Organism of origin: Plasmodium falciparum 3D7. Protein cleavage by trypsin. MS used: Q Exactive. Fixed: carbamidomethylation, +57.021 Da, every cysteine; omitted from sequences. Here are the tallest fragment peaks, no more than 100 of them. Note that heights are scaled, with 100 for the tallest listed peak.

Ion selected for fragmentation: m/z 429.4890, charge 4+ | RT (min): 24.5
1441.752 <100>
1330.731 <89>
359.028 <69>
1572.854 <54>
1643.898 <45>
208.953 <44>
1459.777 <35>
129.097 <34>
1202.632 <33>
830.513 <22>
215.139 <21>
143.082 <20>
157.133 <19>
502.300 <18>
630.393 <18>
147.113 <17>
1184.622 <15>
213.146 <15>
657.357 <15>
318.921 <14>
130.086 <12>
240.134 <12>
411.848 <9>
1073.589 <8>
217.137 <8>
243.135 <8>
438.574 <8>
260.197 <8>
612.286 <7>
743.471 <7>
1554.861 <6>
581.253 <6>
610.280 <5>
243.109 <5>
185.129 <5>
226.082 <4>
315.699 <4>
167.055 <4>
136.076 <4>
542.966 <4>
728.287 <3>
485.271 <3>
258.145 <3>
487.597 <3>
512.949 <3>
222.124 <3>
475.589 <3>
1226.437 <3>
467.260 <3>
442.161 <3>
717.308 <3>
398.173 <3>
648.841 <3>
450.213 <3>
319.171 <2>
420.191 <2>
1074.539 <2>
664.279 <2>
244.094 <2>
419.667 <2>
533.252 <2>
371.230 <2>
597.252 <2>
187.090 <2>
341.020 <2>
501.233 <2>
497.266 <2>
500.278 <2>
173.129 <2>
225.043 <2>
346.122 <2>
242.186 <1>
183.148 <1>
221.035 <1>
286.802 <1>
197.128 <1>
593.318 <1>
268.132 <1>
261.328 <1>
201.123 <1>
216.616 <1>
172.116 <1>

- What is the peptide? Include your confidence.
  1) AALEKENESLKNQLK: 99%

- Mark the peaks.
  130.086 = y_1-NH3; 143.082 = b_2; 147.113 = y_1; 157.133 = internal AL-CO; 173.129 = internal SL-CO; 185.129 = internal AL; 201.123 = internal SL; 215.139 = internal LE-CO; 226.082 = internal EN-H2O; 240.134 = internal EK-H2O; 242.186 = y_2-H2O; 243.109 = internal NQ; 243.135 = internal LE; 244.094 = internal EN; 258.145 = internal EK; 260.197 = y_2; 315.699 = y_5++; 371.230 = y_3-NH3; 485.271 = y_4-NH3; 501.233 = internal EKEN; 502.300 = y_4; 593.318 = y_10-NH3++; 630.393 = y_5; 657.357 = y_11-NH3++; 743.471 = y_6; 830.513 = y_7; 1073.589 = y_9; 1184.622 = y_10-H2O; 1202.632 = y_10; 1330.731 = y_11; 1441.752 = y_12-H2O; 1459.777 = y_12; 1554.861 = y_13-H2O; 1572.854 = y_13; 1643.898 = y_14

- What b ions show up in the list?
  b2.

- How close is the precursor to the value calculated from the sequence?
  The theoretical value, m/z 429.4888, yields a relative error of +0.5 ppm.

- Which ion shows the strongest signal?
  m/z 1441.752 corresponds to y_12-H2O, i.e. the last 12 residues (EKENESLKNQLK), charge 1+ after loss of water.

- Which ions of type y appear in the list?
  y1, y2, y4, y5, y6, y7, y9, y10, y11, y12, y13 and y14.